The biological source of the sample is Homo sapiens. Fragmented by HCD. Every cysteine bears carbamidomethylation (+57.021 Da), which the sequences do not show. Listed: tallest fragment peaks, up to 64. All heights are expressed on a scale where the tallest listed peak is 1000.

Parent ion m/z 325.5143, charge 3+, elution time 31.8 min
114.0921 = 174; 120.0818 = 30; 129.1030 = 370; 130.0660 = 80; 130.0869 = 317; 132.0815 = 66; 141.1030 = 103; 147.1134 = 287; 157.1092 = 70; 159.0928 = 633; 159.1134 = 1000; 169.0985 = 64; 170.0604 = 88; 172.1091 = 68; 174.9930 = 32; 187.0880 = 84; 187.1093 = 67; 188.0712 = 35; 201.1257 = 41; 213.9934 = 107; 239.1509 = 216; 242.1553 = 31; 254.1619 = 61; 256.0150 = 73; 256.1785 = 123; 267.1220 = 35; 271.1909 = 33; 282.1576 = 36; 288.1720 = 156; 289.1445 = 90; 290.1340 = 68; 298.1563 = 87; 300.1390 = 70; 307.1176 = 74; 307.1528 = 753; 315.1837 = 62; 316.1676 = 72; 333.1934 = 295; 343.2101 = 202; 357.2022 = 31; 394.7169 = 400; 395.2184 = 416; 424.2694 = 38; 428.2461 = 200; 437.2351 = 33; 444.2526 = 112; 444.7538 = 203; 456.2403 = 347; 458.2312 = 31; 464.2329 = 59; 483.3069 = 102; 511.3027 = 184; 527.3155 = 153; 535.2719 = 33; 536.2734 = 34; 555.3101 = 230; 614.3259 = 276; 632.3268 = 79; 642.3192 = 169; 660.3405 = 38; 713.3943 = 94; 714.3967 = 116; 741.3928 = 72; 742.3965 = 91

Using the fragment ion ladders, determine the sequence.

The uncharged mass of the precursor at m/z 325.5143 (3+) is 973.521 Da.

y ions, from the C-terminus, starting at water plus a proton (19.018):
y1 147.1134: +128.0956 = K
y2 333.1934: +186.0800 = W
y3 464.2329: +131.0395 = M
y4 535.2719: +71.0390 = A
y5 632.3268: +97.0549 = P
Mass difference, last y ion to MH+: 342.20 = a gap that this step does not resolve

From the N-terminus, the b series, with one proton (1.007) as its origin:
b2 187.1093: +186.1020 = a gap that fits S + V (order open)
b3 343.2101: +156.1008 = R
b5 511.3027: +168.0926 = a gap that fits A + P (order open)
Difference between MH+ less water and the last b ion: 445.22 = a gap that this step does not resolve

Putting the steps together: [186.1020]RPAMWK. This is not a full sequence.

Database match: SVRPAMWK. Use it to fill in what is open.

SV weighs 186.100, for the gap of 186.1020.
Whole peptide: calculated 973.517 Da, measured 973.521.

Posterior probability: 99%
Annotated peaks: 147.1134 y1, 333.1934 y2, 464.2329 y3, 535.2719 y4, 632.3268 y5, 394.7169 y6++, 444.2526 y7++, 187.1093 b2, 343.2101 b3, 172.1091 b3++, 511.3027 b5, 129.1030 y1-H2O, 130.0869 y1-NH3, 315.1837 y2-H2O, 316.1676 y2-NH3, 169.0985 b2-H2O, 159.1134 a2, 483.3069 a5, 300.1390 int. PAM, 424.2694 int. VRPA, 456.2403 int. RPAM, 159.0928 imm W